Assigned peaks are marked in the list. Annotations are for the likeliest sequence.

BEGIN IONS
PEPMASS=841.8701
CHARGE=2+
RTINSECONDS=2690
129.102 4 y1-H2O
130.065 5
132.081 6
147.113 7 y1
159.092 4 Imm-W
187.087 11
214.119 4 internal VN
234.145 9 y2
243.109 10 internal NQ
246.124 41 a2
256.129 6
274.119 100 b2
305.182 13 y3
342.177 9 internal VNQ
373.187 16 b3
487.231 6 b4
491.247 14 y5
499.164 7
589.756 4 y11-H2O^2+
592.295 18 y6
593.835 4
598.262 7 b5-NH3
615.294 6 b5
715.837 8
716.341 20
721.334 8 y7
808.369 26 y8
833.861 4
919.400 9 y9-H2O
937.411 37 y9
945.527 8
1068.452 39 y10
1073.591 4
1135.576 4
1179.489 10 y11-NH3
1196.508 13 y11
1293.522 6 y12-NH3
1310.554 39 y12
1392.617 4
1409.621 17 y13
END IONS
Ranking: {"SWVNQMESQ(+0.98)TGEASK": "99%"}
PTMs: deamidation on Q9
Elemental formula: C69H107N19O28S
Calculated mass: 1681.7254 Da
Mass error: +0.2 ppm
Bond coverage: 12 of 14
Source protein: Ras GTPase-activating-like protein IQGAP1 (IQGAP1, P46940)
Residues: 1097-1111
Taxon: Homo sapiens
Neutral mass: 1681.726 Da
Residues the ladder does not order: S1-W2, G11-E12

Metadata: The material is from Homo sapiens. The proteins were cleaved with trypsin. Peptide fragmentation: HCD.